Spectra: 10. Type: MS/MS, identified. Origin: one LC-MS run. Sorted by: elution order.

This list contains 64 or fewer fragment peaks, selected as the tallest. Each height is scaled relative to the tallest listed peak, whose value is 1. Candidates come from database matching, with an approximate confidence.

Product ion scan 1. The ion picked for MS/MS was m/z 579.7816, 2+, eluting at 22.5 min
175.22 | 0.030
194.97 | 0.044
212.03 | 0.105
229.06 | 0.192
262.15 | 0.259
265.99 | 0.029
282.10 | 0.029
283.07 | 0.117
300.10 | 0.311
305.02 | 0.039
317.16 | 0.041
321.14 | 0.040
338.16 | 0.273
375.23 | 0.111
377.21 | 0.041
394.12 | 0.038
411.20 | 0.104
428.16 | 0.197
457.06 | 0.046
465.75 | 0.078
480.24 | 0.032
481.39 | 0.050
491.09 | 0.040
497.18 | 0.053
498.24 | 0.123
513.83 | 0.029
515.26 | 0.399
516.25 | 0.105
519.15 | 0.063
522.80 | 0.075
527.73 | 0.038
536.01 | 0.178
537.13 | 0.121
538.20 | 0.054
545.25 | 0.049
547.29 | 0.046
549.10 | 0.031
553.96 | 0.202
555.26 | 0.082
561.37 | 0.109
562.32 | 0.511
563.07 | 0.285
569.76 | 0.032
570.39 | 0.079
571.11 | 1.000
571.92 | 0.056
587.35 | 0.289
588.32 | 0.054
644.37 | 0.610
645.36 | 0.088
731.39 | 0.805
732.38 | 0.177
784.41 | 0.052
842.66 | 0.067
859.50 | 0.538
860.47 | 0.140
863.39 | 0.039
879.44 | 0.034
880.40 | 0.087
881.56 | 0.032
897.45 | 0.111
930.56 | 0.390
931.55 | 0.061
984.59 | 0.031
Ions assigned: 175.22 = y1 | 212.03 = b2-17 | 229.06 = b2 | 262.15 = y2 | 282.10 = b3-18 | 283.07 = b3-17 | 300.10 = b3 | 375.23 = y3 | 411.20 = b4-17 | 428.16 = b4 | 465.75 = y9^2 | 497.18 = b5-18 | 498.24 = b5-17 | 515.26 = b5 | 516.25 = b5 isotope | 522.80 = y10^2 | 555.26 = b6-17 | 570.39 = y5-17 | 571.11 = p-18^2 | 587.35 = y5 | 588.32 = y5 isotope | 644.37 = y6 | 645.36 = y6 isotope | 731.39 = y7 | 732.38 = y7 isotope | 784.41 = b8 | 859.50 = y8 | 860.47 = y8 isotope | 879.44 = b9-18 | 880.40 = b9-17 | 881.56 = b9-17 isotope | 897.45 = b9 | 930.56 = y9 | 931.55 = y9 isotope | 984.59 = b10
Proposed sequence: NNAQSGPDISR
Match confidence: 99%
Mods: none
Calculated mass: 1157.5425 Da
Mass error: +5.3 ppm
Explained intensity: 73%
Order taken from the database: P7-D8

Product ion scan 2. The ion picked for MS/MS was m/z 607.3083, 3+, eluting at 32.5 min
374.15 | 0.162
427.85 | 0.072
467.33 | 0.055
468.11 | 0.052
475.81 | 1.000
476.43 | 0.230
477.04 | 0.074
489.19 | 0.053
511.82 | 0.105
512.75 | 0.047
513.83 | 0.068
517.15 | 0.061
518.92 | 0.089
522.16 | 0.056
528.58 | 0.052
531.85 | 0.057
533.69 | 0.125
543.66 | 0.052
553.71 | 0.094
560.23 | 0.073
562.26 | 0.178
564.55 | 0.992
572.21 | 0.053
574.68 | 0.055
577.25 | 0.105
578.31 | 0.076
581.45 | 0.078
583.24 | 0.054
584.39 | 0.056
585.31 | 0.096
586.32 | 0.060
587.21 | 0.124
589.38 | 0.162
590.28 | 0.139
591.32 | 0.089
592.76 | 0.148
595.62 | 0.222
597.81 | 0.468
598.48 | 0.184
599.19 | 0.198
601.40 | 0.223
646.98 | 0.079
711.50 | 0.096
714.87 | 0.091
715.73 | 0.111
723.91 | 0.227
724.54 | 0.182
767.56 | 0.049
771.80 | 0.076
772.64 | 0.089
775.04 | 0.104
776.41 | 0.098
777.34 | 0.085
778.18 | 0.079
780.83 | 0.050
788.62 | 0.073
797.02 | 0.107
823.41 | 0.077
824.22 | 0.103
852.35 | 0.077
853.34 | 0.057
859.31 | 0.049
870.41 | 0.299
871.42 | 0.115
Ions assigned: 374.15 = y3 | 475.81 = y8^2 | 489.19 = y4 | 560.23 = y5 | 564.55 = y14^3 | 601.40 = p-18^3 | 646.98 = y11^2 | 711.50 = y12^2 | 723.91 = b12^2 | 823.41 = b14^2 | 870.41 = b7 | 871.42 = b7 isotope
Proposed sequence: ELREQVDYARADAQR
Match confidence: 99%
Mods: none
Calculated mass: 1818.8973 Da
Mass error: +3.2 ppm
Explained intensity: 39%
Order taken from the database: L2-R3, Q5-D7, Y8-R10, A13-Q14

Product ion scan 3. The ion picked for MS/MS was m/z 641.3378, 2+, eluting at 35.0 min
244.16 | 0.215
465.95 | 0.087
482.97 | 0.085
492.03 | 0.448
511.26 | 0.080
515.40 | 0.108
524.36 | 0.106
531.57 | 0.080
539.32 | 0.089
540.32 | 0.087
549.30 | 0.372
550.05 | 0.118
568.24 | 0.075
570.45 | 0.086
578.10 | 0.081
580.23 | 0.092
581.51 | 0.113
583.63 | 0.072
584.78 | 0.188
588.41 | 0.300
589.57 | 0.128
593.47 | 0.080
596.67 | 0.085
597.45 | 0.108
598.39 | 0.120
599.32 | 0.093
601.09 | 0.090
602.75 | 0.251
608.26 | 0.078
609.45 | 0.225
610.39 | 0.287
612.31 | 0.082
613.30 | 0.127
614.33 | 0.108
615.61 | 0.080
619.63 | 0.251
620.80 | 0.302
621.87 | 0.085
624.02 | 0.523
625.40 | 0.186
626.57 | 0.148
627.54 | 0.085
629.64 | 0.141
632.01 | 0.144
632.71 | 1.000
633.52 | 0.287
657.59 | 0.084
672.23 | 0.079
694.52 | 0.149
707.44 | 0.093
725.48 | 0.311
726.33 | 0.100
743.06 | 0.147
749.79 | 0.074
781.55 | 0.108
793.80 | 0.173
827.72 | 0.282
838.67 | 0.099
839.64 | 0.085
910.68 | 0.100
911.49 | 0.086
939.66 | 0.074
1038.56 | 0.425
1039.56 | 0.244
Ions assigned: 244.16 = y2 | 492.03 = y10^2 | 539.32 = b6-18 | 549.30 = y11^2 | 588.41 = y6 | 589.57 = y6 isotope | 632.71 = p-18^2 | 694.52 = b7 | 725.48 = y7 | 726.33 = y7 isotope | 838.67 = y8 | 939.66 = b10 | 1038.56 = b11 | 1039.56 = b11 isotope
Proposed sequence: LADGSIHGGMVPK
Match confidence: 99%
Mods: none
Calculated mass: 1280.6547 Da
Mass error: +4.9 ppm
Explained intensity: 37%
Order taken from the database: L1-A2, G4-S5, G8-M10, P12-K13

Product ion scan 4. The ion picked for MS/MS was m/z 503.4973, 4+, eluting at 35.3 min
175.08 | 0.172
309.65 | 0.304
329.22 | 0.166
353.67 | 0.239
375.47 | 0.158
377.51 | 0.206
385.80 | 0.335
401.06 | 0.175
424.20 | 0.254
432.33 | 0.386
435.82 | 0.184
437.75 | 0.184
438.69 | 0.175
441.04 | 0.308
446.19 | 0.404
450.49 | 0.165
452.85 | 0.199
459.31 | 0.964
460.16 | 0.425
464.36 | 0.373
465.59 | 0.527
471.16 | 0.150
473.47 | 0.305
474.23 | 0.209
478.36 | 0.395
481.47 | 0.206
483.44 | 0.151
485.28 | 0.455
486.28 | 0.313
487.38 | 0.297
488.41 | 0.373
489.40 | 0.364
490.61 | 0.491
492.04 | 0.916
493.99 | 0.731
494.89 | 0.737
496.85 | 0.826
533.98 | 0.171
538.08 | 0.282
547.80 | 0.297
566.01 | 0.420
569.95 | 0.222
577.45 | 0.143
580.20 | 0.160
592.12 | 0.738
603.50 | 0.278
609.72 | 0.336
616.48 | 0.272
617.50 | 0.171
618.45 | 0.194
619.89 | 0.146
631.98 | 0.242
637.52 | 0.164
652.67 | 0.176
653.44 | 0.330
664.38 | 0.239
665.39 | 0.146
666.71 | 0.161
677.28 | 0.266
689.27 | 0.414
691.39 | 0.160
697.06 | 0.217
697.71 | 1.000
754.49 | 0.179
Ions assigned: 175.08 = y1 | 309.65 = b6^2 | 441.04 = b12^3 | 464.36 = y4 | 547.80 = b10^2 | 592.12 = y5 or y10^2 | 618.45 = b6 | 691.39 = y6 | 697.71 = y12^2 | 754.49 = y13^2
Proposed sequence: THGHANPIEHPEVQMASR
Match confidence: 90%
Mods: none
Calculated mass: 2009.9490 Da
Mass error: +5.5 ppm
Explained intensity: 18%
Order taken from the database: T1-A5, P7-H10, P11-E12, V13-Q14, M15-S17

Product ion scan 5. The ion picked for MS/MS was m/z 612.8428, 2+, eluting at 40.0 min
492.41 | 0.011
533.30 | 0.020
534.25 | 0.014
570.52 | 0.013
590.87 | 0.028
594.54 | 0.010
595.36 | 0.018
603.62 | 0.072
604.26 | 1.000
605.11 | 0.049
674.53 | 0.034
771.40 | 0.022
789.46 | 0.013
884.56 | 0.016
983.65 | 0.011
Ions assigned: 604.26 = p-18^2 | 674.53 = y6 | 771.40 = y7-18
Proposed sequence: QLGHDPFIVAK
Match confidence: 90%
Mods: none
Calculated mass: 1223.6663 Da
Mass error: +3.9 ppm
Explained intensity: 79%
Order taken from the database: Q1-D5, P6-K11

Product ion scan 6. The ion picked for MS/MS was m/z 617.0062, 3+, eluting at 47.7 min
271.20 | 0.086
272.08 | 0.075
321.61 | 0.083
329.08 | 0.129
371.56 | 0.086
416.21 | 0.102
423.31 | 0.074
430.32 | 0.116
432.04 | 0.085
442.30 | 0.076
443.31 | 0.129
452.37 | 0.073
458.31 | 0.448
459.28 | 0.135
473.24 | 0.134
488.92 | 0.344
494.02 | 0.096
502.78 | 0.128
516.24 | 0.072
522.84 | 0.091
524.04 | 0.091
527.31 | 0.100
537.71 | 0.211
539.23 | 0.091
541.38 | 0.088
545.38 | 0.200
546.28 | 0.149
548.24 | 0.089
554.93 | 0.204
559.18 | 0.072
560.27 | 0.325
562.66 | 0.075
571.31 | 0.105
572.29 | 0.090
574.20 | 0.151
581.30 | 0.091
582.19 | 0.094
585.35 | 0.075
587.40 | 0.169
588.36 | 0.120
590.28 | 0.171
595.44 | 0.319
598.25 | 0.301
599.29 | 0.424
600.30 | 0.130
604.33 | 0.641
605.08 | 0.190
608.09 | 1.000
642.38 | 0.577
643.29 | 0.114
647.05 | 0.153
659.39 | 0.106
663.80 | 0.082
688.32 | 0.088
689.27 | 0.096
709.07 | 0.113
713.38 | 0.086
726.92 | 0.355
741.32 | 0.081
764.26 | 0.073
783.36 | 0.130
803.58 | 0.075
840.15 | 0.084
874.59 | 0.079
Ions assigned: 430.32 = y4 | 473.24 = b8^2 | 527.31 = b4-18 or y5-18 | 545.38 = y5 or b4 | 554.93 = b9^2 | 559.18 = b15^3 | 595.44 = b10-18^2 | 604.33 = b10^2 | 642.38 = y6 | 643.29 = y6 isotope | 741.32 = y7 | 874.59 = b7
Proposed sequence: YRKPISEAYVPDLAAR
Match confidence: 90%
Mods: none
Calculated mass: 1847.9894 Da
Mass error: +4.0 ppm
Explained intensity: 25%
Order taken from the database: Y1-E7, P11-D12, L13-A15

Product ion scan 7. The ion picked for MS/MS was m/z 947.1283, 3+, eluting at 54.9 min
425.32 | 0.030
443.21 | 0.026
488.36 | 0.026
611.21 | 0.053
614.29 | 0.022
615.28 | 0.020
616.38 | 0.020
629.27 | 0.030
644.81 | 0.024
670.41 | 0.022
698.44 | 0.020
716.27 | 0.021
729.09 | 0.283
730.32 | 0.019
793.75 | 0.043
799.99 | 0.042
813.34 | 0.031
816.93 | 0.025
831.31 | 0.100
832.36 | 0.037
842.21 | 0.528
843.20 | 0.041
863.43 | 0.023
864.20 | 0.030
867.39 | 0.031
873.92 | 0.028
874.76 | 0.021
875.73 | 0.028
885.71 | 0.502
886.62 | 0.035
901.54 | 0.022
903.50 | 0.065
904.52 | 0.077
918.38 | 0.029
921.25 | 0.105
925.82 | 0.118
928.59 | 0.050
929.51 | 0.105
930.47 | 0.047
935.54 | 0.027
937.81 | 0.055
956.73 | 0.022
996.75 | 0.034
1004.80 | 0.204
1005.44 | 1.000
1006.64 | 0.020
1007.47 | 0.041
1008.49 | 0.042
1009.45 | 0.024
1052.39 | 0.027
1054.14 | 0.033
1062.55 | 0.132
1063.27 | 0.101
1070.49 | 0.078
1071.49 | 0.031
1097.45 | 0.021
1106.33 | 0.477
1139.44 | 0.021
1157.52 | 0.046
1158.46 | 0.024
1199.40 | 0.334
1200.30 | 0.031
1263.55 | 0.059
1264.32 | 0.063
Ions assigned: 443.21 = b4 | 629.27 = b5 | 716.27 = b6 | 729.09 = y13^2 | 813.34 = b7-18 | 831.31 = b7 | 832.36 = b7 isotope | 842.21 = y15^2 | 885.71 = y16^2 | 921.25 = y17^2 | 928.59 = b8 | 929.51 = y8-18 | 930.47 = y8-18 isotope | 956.73 = y18^2 | 1005.44 = y19^2 | 1062.55 = y20^2 | 1070.49 = b10 | 1071.49 = b10 isotope | 1106.33 = y21^2 | 1157.52 = b11 | 1158.46 = b11 isotope | 1199.40 = y22^2
Proposed sequence: EALEWSDPAASPEPPADEALRYPATR
Match confidence: 90%
Mods: none
Calculated mass: 2838.3461 Da
Mass error: +6.0 ppm
Explained intensity: 70%
Order taken from the database: E1-E4, P12-E13, P14-R26

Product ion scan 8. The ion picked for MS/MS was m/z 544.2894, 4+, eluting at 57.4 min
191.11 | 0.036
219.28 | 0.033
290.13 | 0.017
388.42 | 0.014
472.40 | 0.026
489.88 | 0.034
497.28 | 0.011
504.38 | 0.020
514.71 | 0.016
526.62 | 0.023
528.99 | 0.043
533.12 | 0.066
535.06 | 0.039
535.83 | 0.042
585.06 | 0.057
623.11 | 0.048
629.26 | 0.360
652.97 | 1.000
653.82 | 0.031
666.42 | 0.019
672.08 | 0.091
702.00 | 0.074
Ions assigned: 191.11 = a2 | 219.28 = b2 | 290.13 = b3 | 629.26 = y11^2 or y17^3 | 652.97 = y18^3 or b18^3 | 702.00 = y19^3
Proposed sequence: AFAPIFEAASEKHPDVVFAK
Match confidence: 90%
Mods: none
Calculated mass: 2173.1208 Da
Mass error: +3.5 ppm
Explained intensity: 72%
Order taken from the database: P4-K20

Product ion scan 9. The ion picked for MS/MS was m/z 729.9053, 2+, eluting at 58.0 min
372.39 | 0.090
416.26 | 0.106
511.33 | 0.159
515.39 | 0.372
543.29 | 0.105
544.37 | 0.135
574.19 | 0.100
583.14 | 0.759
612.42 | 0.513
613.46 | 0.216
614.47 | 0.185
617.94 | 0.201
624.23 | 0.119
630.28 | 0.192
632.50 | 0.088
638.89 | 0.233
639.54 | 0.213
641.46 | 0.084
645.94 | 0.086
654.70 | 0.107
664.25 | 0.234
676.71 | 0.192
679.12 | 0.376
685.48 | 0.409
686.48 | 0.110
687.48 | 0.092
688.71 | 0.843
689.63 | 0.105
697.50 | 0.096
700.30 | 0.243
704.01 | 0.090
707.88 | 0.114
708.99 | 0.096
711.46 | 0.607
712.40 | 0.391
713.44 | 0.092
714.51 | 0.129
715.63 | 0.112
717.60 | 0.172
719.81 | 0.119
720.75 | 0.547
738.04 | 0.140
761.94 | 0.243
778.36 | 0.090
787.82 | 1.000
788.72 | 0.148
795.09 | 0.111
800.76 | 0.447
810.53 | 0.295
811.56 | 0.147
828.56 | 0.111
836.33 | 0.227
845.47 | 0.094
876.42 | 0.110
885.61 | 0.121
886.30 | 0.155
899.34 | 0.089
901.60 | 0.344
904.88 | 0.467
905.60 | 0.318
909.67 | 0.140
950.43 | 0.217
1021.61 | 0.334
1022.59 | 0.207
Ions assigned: 372.39 = b3 | 416.26 = y3 | 515.39 = y4 | 544.37 = y10^2 | 617.94 = y11^2 | 685.48 = y6 | 686.48 = y6 isotope | 720.75 = p-18^2 | 800.76 = y7 | 845.47 = b8 | 901.60 = y8
Proposed sequence: [-17.0265]-QLFGETDAVVLRK
Match confidence: 99%
Mods: cyclisation to pyroglutamate on the N-terminus
Calculated mass: 1457.7878 Da
Mass error: +5.6 ppm
Explained intensity: 19%
Order taken from the database: Q1-L2, G4-E5, L11-K13

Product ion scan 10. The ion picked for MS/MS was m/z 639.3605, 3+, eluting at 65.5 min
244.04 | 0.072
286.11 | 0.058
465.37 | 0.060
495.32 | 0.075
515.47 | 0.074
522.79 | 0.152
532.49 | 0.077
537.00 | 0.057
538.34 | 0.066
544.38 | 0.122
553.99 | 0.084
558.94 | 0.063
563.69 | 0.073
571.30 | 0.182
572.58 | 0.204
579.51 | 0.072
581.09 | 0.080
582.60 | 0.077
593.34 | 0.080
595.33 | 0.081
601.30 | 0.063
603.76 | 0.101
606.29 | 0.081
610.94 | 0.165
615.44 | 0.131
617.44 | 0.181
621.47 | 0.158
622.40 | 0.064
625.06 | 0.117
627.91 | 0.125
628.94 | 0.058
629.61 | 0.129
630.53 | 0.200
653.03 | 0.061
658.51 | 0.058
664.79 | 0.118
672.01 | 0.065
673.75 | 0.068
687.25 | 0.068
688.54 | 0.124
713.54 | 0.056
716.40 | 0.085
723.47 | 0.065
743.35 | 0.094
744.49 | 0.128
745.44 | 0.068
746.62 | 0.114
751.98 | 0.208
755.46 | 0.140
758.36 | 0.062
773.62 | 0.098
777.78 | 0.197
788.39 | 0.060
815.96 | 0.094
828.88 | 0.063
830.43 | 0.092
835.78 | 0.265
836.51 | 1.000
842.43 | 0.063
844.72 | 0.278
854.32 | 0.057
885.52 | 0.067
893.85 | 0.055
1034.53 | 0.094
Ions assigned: 522.79 = b10-18^2 | 553.99 = y10^2 or y16^3 | 571.30 = y5 | 595.33 = b6-17 | 603.76 = y11^2 | 653.03 = y12^2 | 688.54 = y13^2 | 755.46 = y7 | 773.62 = y15^2 | 830.43 = y16^2
Proposed sequence: QELGLAVVHDVIAPDLAR
Match confidence: 95%
Mods: none
Calculated mass: 1915.0527 Da
Mass error: +3.6 ppm
Explained intensity: 15%
Order taken from the database: Q1-E2, G4-L5, V8-V11, I12-A13, P14-R18

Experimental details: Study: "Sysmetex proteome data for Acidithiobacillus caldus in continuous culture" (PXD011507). The sample analysed here came from Acidithiobacillus caldus. Acetone-precipitated proteins dissolved in urea/thiourea, reduced with DTT, alkylated with iodoacetamide, digested with LysC then trypsin, desalted on STAGE tips; nano-LC with a 180 min gradient, Orbitrap MS/MS, positive mode, data-dependent acquisition. Sample conditions: strain: DSM 8584; genome: GCF_000175575.2; setting: axenic continuous culture, 38 °C; medium: Mackintosh basal salt medium with 5 mM potassium tetrathionate, pH 2.0. Digestion of the proteins employed trypsin. Run on LTQ Orbitrap Elite, fragmented with CID. MS2 resolution: low (0.5 m/z tolerance).